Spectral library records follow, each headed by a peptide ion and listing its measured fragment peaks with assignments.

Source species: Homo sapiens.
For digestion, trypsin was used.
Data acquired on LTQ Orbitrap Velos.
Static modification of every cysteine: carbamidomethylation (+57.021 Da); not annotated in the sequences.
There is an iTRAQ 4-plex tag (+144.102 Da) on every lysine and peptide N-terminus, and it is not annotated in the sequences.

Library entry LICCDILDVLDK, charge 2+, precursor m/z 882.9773
110.071 : 6.4
120.081 : 8.3
136.076 : 5.1
145.108 : 48.5 = intact tag
145.117 : 11.1
178.064 : 4.9
183.147 : 4.8
230.198 : 18.7 = a1+
258.194 : 39.3 = b1+
274.121 : 6.4
276.065 : 6.1
291.215 : 100.0 = y1+
300.717 : 4.8
321.065 : 4.5
326.184 : 4.6
371.276 : 12.1 = b2+
389.149 : 5.0 = int(CDI)
406.241 : 16.6 = y2+
428.284 : 10.0
429.089 : 63.0
436.096 : 25.6 = int(CCD)
440.303 : 12.0
444.210 : 23.1
444.256 : 20.8
444.466 : 100.0
444.517 : 13.6
444.600 : 89.3
445.780 : 17.6
446.468 : 5.0
466.569 : 4.5
473.714 : 5.0
503.311 : 5.7 = a3+
519.325 : 15.0 = y3+
531.305 : 6.8 = b3+
549.179 : 7.9 = int(ICCD)
618.400 : 16.5 = y4+
806.365 : 19.5 = b5+
893.255 : 4.6
1283.746 : 4.8
1698.003 : 4.7
Match confidence: almost certain, 99%

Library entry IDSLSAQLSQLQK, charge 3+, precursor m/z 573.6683
110.071 : 21.3
120.081 : 26.3
136.076 : 11.9
145.108 : 26.5 = intact tag
163.119 : 24.0
175.119 : 10.9
197.129 : 10.1
200.103 : 14.1 = int(AQ)
216.098 : 14.2 = int(SQ)
228.183 : 11.3
287.670 : 7.9
291.215 : 100.0 = y1+
321.683 : 16.8
347.231 : 18.2
357.202 : 26.5
373.221 : 13.3 = b2+
388.269 : 10.5
401.264 : 23.5 = y2-H2O+
402.246 : 53.2 = y2-NH3+
419.274 : 42.8 = y2+
420.237 : 11.3
429.088 : 29.9
438.305 : 10.4
442.241 : 10.9 = b3-H2O+
452.300 : 17.3
460.254 : 24.9 = b3+
532.358 : 66.3 = y3+
545.345 : 9.5
555.327 : 36.5 = b4-H2O+
567.301 : 8.0
642.356 : 77.1 = b5-H2O+
643.377 : 22.4
660.361 : 38.2
713.396 : 39.7 = b6-H2O+
730.422 : 8.2 = y5-NH3+
731.408 : 21.0 = b6+
747.449 : 50.8 = y5+
859.464 : 53.1 = b7+
860.443 : 14.2
1000.490 : 7.7
Match confidence: almost certain, 99%

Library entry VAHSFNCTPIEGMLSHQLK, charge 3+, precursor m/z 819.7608
110.071 : 44.0 = imm. H
145.108 : 34.4 = intact tag
163.119 : 28.2
183.149 : 66.0 = int(PI-CO)
211.144 : 28.3 = int(PI)
225.098 : 22.1 = int(HS)
291.215 : 96.1 = y1+
335.213 : 23.5 = y4++
397.209 : 33.8 = int(PIEG)
400.713 : 100.0 = b6++
404.300 : 84.1 = y2+
424.279 : 32.6 = a3+
435.224 : 47.3
444.522 : 28.8
452.277 : 39.8 = b3+
463.735 : 25.7
466.731 : 37.6
476.742 : 67.3
480.728 : 50.2 = b7++
485.747 : 23.7
509.240 : 41.0
514.348 : 29.3 = y3-H2O+
515.331 : 63.2 = y3-NH3+
521.296 : 26.6 = b4-H2O+
522.247 : 62.5 = b8-H2O++
529.302 : 23.0 = y8++
531.252 : 31.0 = b8++
532.359 : 50.8 = y3+
534.273 : 24.2
539.307 : 29.5 = b4+
557.765 : 33.9
669.420 : 66.3 = y4+
698.893 : 36.6 = y11++
729.354 : 29.9 = b12++
756.449 : 96.4 = y5+
800.417 : 50.8 = b6+
869.538 : 38.5 = y6+
1057.598 : 22.8 = y8+
1186.638 : 23.0 = y9+
1396.776 : 27.3 = y11+
Match confidence: almost certain, 99%